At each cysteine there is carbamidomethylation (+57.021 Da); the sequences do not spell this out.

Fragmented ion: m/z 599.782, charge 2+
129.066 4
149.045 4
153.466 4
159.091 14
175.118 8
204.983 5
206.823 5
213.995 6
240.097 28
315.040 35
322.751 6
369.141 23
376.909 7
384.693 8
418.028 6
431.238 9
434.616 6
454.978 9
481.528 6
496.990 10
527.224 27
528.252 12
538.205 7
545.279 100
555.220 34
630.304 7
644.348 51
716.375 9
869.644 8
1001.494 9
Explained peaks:
159.09: imm. W
175.12: y1
240.10: b2
369.14: b3
431.24: y3
527.22: a4
528.25: y4-NH3
545.28: y4
555.22: b4
644.35: y5
Top candidate: (pyro)-QQEWVNQQR 0.99
Molecular formula: C51H75N17O17
Theoretical neutral mass: 1197.5527 Da
Share of listed intensity explained: 65%
Backbone bonds with an ion: 6 of 8
Protein: Serine/threonine-protein kinase tousled-like 1 (TLK1, Q9UKI8)
Location: 328-336
Organism: Homo sapiens
Residues the ladder does not order: Q1-Q2

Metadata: Sample origin: Homo sapiens. Digestion enzyme: trypsin. Method used for fragmentation: HCD.